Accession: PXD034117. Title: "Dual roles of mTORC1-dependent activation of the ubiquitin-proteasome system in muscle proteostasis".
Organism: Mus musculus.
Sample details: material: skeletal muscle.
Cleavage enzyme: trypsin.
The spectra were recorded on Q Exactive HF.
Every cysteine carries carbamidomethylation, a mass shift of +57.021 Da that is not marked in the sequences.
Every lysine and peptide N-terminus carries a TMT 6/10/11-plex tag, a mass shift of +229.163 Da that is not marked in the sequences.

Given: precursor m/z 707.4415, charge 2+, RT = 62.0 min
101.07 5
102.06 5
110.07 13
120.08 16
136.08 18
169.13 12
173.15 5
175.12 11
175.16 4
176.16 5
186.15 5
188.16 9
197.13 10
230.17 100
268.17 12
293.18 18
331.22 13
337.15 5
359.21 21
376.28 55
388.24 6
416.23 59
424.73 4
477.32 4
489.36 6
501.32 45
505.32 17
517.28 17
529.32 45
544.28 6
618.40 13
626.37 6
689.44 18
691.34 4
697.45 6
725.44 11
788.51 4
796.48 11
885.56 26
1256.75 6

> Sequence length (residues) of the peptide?
Length: 9 residues.

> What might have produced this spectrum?
1) EGLPVALEK (99%)

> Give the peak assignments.
E immonium at 102.06, int(PV-CO) at 169.13, int(PV) at 197.13, whole tag at 230.17, int(GLP) at 268.17, a1 at 331.22, b1 at 359.21, y1 at 376.28, a2 at 388.24, b2 at 416.23, a3 at 501.32, y2 at 505.32, b3 at 529.32, y3 at 618.40, b4 at 626.37, y4 at 689.44, a5 at 697.45, b5 at 725.44, y5 at 788.51, b6 at 796.48, y6 at 885.56

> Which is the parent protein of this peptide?
RNA transcription, translation and transport factor protein (RTRAF, Q9CQE8), residues 177 to 185.

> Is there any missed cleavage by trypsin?
None were missed.

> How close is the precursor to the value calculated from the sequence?
The calculated m/z is 707.4395, so the error is +2.8 ppm.